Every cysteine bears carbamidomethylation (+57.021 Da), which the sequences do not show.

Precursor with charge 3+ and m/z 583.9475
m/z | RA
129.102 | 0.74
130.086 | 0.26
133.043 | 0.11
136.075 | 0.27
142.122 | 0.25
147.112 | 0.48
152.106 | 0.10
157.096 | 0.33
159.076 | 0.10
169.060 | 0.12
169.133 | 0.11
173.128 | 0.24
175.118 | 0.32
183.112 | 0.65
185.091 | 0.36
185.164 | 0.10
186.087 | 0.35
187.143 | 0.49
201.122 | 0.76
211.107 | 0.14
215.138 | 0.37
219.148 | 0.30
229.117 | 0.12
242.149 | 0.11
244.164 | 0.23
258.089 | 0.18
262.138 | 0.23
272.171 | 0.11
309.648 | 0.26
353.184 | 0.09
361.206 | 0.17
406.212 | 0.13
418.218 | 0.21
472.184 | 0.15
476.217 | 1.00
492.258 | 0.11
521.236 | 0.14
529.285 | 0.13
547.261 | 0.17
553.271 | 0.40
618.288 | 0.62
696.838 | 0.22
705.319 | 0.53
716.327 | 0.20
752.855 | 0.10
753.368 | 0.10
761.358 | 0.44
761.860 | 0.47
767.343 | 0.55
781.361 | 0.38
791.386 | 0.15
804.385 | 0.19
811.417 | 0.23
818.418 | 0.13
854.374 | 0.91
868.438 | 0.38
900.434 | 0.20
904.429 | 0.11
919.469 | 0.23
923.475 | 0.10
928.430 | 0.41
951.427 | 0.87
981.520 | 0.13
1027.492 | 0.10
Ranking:
1) EVEGRPMFVSPCVDK (0.99)
Formula: C75H120N20O24S2 | Theoretical neutral mass: 1748.8226 Da | Error: -1.1 ppm | Bonds covered: 9 of 14 | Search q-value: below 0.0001 | Stretches of unproven order: E1-V2, G4-F8
Annotated peaks: 129.102 (y1-H2O); 130.086 (y1-NH3); 133.043 (immonium C(cam)); 147.112 (y1); 201.122 (a2); 211.107 (b2-H2O); 229.117 (b2); 262.138 (y2); 309.648 (y5^2); 361.206 (y3); 472.184 (int PCVD); 521.236 (y4); 553.271 (b5-H2O); 618.288 (y5); 696.838 (y12^2); 705.319 (y6); 761.358 (y13^2); 761.860 (y13^2 isotope); 781.361 (b7-H2O); 804.385 (y7); 928.430 (b8-H2O); 1027.492 (b9-H2O)

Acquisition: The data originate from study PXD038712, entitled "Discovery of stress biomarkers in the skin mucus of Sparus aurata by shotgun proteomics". The sample analysed here came from Sparus aurata. The sample: material: skin mucus; treatment: hypoxia. Peptides were generated by digestion with trypsin. The experiment used Q Exactive as its mass spectrometer.